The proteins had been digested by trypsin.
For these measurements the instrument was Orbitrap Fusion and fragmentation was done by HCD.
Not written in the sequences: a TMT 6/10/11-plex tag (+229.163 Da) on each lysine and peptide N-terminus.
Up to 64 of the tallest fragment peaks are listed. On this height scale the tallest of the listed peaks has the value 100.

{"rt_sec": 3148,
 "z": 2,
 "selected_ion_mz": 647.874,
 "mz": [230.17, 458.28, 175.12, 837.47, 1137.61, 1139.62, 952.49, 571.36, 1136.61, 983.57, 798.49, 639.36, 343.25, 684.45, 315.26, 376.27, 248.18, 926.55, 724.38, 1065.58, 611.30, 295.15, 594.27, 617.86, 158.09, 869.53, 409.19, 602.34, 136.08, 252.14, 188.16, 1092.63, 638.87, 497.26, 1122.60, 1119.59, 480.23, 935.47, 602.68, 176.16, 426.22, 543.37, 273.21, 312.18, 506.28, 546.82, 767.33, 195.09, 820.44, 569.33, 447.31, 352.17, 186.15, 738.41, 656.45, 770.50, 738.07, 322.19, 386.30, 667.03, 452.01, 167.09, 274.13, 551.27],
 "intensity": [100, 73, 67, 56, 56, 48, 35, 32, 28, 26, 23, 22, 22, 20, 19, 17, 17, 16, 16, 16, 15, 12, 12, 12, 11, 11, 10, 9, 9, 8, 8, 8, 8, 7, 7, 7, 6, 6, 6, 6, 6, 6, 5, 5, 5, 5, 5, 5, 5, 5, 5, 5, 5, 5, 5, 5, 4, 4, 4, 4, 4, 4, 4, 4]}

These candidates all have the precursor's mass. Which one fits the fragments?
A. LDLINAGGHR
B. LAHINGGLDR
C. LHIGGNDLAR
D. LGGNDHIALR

A.

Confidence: secure
Fragment ions: {"158.09": "y1-NH3+", "167.09": "int(GH-CO)", "175.12": "y1+", "195.09": "int(GH)", "230.17": "intact tag", "295.15": "y2-NH3+", "312.18": "y2+", "315.26": "a1+", "343.25": "b1+", "352.17": "y3-NH3+", "409.19": "y4-NH3+", "426.22": "y4+", "458.28": "b2+", "480.23": "y5-NH3+", "497.26": "y5+", "543.37": "a3+", "571.36": "b3+", "594.27": "y6-NH3+", "611.30": "y6+", "638.87": "prec-H2O++", "639.36": "prec-NH3++", "656.45": "a4+", "684.45": "b4+", "724.38": "y7+", "770.50": "a5+", "798.49": "b5+", "820.44": "y8-NH3+", "837.47": "y8+", "869.53": "b6+", "926.55": "b7+", "935.47": "y9-NH3+", "952.49": "y9+", "983.57": "b8+"}